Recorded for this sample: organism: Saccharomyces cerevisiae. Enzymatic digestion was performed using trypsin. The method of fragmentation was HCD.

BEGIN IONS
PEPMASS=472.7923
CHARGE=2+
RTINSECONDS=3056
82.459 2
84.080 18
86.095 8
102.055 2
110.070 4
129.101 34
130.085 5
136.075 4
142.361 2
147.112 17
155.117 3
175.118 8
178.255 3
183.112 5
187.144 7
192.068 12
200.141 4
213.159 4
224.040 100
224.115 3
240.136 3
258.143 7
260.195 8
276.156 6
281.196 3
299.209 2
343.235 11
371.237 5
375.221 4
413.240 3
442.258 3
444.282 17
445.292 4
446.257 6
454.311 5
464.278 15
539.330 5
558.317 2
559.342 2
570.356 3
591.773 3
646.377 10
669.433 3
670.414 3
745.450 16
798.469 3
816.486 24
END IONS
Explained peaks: 147.112 y1; 276.156 y2; 375.221 y3; 446.257 y4; 559.342 y5; 646.377 y6; 745.450 y7; 816.486 y8; 200.141 b2; 299.209 b3; 570.356 b6; 669.433 b7; 798.469 b8; 129.101 y1-18; 130.085 y1-17; 258.143 y2-18; 183.112 b2-17; 281.196 b3-18; 464.278 parent-17^2+; 413.240 internal-LAVE; 84.080 imm(K-17); 86.095 imm(L/I); 102.055 imm(E)
Putative peptide: KAVSLAVEK
Chance of being right: 99%
Modified residues: none; Monoisotopic mass: 943.5702 Da; Precursor error: -0.2 ppm; Residues the ladder does not order: none